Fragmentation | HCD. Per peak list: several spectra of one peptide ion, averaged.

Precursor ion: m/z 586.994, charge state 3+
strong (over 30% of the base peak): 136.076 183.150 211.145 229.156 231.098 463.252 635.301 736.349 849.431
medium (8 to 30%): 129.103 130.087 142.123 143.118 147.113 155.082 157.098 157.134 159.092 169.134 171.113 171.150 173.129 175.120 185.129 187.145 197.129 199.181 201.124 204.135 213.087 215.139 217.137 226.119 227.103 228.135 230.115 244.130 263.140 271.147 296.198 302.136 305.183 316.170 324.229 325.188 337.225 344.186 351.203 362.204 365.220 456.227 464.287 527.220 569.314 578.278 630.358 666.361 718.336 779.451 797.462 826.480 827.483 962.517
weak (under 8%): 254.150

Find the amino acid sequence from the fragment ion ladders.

Precursor m/z = 586.994, charge = 3+, neutral mass = 1757.960 Da.

The y ions, taken from the C-terminus, build up from water plus a proton (19.018):
y1 147.113: +128.095 = K
y2 204.135: +57.022 = G
y3 305.183: +101.048 = T
y4 362.204: +57.021 = G
y5 463.252: +101.048 = T
y6 578.278: +115.026 = D
y7 635.301: +57.023 = G
y8 736.349: +101.048 = T
y9 849.431: +113.082 = L/I
y10 962.517: +113.086 = L/I
Whole peptide (MH+) minus the last y ion: 796.45 = a stretch that the mass alone does not identify

b series read N-terminus first; origin at a proton (1.007):
b2 185.129: +184.122 = maybe A + L/I; order not shown
b3 316.170: +131.041 = M
b? 797.462: +481.292 = a stretch that the mass alone does not identify

Reading, N- to C-terminus: (184.122 Da)M(481.292 Da)LLTGDTGTGK (unresolved stretches are given as masses). Mass does not tell L from I, so L stands for either.

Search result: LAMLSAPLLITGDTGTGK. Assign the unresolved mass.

LA accounts for the 184.122 gap (calc. 184.121).
LSAPL accounts for the 481.292 gap (calc. 481.290).
The whole peptide comes to 1757.960 Da, against 1757.960 measured.

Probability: 0.99
Annotation:
m/z 736.35: y8
m/z 635.30: y7
m/z 849.43: y9
m/z 463.25: y5
m/z 185.13: b2
m/z 157.13: a2
m/z 129.10: y1-H2O
m/z 147.11: y1
m/z 324.23: int(PLL)
m/z 962.52: y10
m/z 316.17: b3
m/z 362.20: y4
m/z 578.28: y6
m/z 204.14: y2
m/z 797.46: b8
m/z 569.31: b6-H2O
m/z 130.09: y1-NH3
m/z 305.18: y3
m/z 718.34: y8-H2O
m/z 779.45: b8-H2O
m/z 666.36: b7-H2O